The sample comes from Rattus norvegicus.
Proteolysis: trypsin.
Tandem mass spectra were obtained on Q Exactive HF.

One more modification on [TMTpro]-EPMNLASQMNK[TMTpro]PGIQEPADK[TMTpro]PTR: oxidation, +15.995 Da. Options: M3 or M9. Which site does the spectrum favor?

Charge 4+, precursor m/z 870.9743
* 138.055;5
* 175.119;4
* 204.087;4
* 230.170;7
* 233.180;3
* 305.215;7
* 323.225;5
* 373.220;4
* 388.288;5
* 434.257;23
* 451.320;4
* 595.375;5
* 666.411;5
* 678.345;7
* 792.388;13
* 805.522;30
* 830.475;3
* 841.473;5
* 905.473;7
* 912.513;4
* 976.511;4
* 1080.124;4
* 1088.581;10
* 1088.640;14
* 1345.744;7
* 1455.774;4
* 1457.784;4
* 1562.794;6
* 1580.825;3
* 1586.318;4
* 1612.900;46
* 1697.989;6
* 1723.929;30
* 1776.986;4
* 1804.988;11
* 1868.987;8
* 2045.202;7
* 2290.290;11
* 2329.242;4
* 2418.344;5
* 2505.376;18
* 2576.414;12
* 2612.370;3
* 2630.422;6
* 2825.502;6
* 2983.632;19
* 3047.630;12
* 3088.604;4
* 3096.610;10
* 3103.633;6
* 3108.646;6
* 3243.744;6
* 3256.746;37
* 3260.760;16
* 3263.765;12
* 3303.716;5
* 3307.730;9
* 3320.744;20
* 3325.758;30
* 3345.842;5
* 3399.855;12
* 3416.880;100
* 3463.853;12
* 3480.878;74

The modification is located at M3, i.e. [TMTpro]-EPM[Oxidation]NLASQMNK[TMTpro]PGIQEPADK[TMTpro]PTR. What is seen for b4 at 792.388, y17 at 2505.376 and y18 at 2576.414 fits M3 and does not fit M9.

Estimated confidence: 99%
Fragment ions: 175.119 [y1]; 305.215 [intact tag]; 373.220 [y3]; 434.257 [b1]; 678.345 [b3]; 792.388 [b4]; 805.522 [y4]; 841.473 [b5-CH4SO]; 905.473 [b5]; 912.513 [b6-CH4SO]; 976.511 [b6]; 1080.124 [y14++]; 1088.640 [y7]; 1345.744 [y9]; 1612.900 [y12]; 1804.988 [b11-CH4SO]; 1868.987 [b11]; 2045.202 [y13]; 2290.290 [y15]; 2329.242 [b16-CH4SO]; 2418.344 [y16]; 2505.376 [y17]; 2576.414 [y18]; 2612.370 [b19-CH4SO]; 2983.632 [y22-CH4SO]; 3047.630 [y22]; 3108.646 [b20]; 3480.878 [parent]